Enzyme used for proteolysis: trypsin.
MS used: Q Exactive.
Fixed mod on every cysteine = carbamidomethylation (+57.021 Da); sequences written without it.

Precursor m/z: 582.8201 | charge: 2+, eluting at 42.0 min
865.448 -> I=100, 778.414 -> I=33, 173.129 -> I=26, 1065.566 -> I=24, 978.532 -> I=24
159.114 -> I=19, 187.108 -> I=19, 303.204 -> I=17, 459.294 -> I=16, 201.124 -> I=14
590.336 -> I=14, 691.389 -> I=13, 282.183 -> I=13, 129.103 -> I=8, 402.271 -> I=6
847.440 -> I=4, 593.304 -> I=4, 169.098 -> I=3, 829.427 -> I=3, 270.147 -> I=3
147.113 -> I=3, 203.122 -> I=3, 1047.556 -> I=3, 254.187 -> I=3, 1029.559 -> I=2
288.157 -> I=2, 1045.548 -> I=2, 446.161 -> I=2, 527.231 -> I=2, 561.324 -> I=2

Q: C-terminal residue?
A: K, lysine.

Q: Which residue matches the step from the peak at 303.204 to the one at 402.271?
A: Observed 99.067, residue mass 99.068, matched to valine (V).

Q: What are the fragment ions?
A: 147.11 [y1+]; 303.20 [y3+]; 402.27 [y4+]; 459.29 [y5+]; 590.34 [y6+]; 691.39 [y7+]; 778.41 [y8+]; 865.45 [y9+]; 978.53 [y10+]; 1065.57 [y11+]; 187.11 [b2+]; 129.10 [y1-H2O+]; 847.44 [y9-H2O+]; 1047.56 [y11-H2O+]; 169.10 [b2-H2O+]; 282.18 [b3-H2O+]; 159.11 [a2+]; 173.13 [internal SI-CO]; 201.12 [internal SI]; 270.15 [internal SIS-H2O]; 288.16 [internal SIS]

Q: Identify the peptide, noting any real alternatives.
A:
1. VSISSTMGVGVK [confident]

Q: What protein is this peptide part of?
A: Large ribosomal subunit protein uL1 (rplA, Q57CP5), residues 212 to 223.

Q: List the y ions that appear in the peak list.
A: y1, y3, y4, y5, y6, y7, y8, y9, y10 and y11.